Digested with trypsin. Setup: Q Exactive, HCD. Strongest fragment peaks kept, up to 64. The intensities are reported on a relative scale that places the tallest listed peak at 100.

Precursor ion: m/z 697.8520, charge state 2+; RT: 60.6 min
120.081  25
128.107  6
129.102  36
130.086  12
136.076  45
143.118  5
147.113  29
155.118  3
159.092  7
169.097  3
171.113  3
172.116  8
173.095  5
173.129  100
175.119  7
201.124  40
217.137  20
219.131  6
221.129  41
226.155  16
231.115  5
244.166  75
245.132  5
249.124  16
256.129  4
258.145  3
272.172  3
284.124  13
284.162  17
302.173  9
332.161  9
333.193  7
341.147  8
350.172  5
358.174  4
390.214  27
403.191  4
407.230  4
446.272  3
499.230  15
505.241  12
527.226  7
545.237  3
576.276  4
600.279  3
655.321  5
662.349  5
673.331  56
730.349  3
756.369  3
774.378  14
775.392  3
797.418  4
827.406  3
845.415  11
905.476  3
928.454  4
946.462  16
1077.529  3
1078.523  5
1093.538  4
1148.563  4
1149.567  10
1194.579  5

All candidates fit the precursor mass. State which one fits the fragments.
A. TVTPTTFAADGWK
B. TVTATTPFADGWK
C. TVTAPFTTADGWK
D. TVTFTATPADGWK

Result: D, TVTFTATPADGWK. In terms of matched b and y ions, the counts are 9 for A, 9 for B, 9 for C and 13 for D.

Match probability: 0.99
Annotated peaks: y1 147.113 | y2 333.193 | y3 390.214 | y4 505.241 | y5 576.276 | y6 673.331 | y7 774.378 | y8 845.415 | y9 946.462 | y10 1093.538 | y11 1194.579 | b2 201.124 | b3 302.173 | y1-H2O 129.102 | y1-NH3 130.086 | y6-H2O 655.321 | y7-H2O 756.369 | y8-H2O 827.406 | y9-H2O 928.454 | b3-H2O 284.162 | a2 173.129 | int. PA 169.097 | int. TF-CO 221.129 | int. TF-H2O 231.115 | int. TF 249.124 | int. PAD 284.124 | int. TFT-H2O 332.161 | int. PADG 341.147 | int. TFT 350.172 | int. PADGW 527.226 | F immonium 120.081 | W immonium 159.092